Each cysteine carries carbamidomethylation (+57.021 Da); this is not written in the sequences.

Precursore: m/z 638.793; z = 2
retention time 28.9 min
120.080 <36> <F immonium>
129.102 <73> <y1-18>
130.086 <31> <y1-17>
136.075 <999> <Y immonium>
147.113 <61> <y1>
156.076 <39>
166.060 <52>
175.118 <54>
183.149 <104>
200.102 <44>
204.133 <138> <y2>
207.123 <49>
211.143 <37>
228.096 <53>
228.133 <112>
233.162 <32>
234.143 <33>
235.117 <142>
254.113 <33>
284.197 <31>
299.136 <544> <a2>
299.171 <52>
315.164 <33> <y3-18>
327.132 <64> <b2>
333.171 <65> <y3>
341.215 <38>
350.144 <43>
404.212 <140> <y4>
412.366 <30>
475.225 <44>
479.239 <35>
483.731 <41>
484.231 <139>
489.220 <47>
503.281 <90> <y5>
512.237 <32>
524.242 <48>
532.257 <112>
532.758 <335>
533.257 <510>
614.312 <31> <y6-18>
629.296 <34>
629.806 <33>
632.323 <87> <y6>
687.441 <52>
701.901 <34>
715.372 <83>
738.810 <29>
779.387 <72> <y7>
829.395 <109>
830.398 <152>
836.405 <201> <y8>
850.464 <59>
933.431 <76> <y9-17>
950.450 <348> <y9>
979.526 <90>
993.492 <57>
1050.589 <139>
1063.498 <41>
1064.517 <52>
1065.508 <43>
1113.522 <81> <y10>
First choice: YYNGFEVAEGK (confidence 0.90)
PTMs: none
Bond coverage: 10 of 10
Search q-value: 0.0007
Precursor neutral mass: 1275.571 Da
Stretches of unproven order: none

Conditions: Proteins were subjected to digestion with trypsin. MS instrument: Orbitrap Exploris 480 | fragmentation: HCD.